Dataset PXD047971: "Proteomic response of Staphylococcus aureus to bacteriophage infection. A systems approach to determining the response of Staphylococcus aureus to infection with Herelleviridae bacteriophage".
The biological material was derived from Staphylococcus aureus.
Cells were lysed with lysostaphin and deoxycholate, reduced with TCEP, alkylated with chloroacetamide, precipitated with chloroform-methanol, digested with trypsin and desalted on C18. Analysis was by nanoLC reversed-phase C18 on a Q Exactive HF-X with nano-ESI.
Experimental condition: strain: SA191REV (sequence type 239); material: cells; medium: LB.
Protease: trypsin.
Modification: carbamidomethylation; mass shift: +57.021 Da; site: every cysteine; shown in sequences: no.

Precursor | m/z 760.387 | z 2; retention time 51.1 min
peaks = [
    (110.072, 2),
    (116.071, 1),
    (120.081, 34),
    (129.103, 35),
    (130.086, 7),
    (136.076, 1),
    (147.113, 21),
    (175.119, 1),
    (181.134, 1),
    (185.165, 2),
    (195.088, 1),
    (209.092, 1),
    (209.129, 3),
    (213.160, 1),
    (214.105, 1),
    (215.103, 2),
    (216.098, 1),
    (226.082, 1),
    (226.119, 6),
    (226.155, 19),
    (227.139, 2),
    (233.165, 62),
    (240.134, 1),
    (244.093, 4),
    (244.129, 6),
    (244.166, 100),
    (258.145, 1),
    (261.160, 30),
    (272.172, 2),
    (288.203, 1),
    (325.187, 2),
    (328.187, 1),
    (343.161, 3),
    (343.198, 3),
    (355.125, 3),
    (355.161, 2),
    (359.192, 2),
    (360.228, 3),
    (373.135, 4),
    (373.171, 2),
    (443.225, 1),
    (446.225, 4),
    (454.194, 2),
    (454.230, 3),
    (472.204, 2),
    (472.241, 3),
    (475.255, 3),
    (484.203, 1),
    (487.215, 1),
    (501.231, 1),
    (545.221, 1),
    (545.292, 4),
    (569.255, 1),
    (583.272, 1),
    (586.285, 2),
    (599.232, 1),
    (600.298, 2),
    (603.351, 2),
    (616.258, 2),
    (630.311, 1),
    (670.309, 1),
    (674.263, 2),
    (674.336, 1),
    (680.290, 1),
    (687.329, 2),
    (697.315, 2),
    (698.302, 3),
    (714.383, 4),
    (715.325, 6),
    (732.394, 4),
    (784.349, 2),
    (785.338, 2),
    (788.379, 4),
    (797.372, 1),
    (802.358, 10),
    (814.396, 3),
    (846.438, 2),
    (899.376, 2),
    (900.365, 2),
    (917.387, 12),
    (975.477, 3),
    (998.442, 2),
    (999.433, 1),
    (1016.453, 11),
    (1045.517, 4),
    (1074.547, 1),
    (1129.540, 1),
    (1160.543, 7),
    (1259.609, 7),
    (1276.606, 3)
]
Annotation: {"244.166": "y2", "233.165": "a2", "129.103": "y1-H2O", "120.081": "immonium F", "261.160": "b2", "147.113": "y1", "226.155": "y2-H2O", "1259.609": "y11", "130.086": "y1-NH3", "1160.543": "y10", "244.129": "int DK", "446.225": "y4", "788.379": "y7", "732.394": "b6", "1045.517": "y9", "373.135": "int ENE", "244.093": "int EN", "714.383": "b6-H2O", "545.292": "y5", "472.241": "int VDKE", "1276.606": "b11", "343.161": "int NEV", "355.125": "int ENE-H2O", "343.198": "int VDK", "475.255": "b4", "975.477": "b8", "360.228": "b3", "227.139": "y2-NH3", "185.165": "int IV-CO", "355.161": "int DKE-H2O", "472.204": "int ENEV", "373.171": "int DKE", "359.192": "y3", "687.329": "b12(2+)", "215.103": "int VD", "846.438": "b7", "603.351": "b5", "674.336": "y6", "216.098": "int EN-CO", "226.082": "int EN-H2O", "328.187": "int IVD", "487.215": "int DKEN", "1074.547": "b9", "240.134": "int KE-H2O", "630.311": "y11(2+)", "213.160": "int IV", "258.145": "int KE", "501.231": "int KENE"}
Rank 1: FIVDKENEVSDPK
How sure: 0.99
Modified residues: none
Calculated mass: 1518.7566 Da
Intensity explained: 80%
Protein match: Cell division protein FtsA (ftsA, P63764)
Location: 131-143
Organism: Staphylococcus aureus
Neutral mass: 1518.759 Da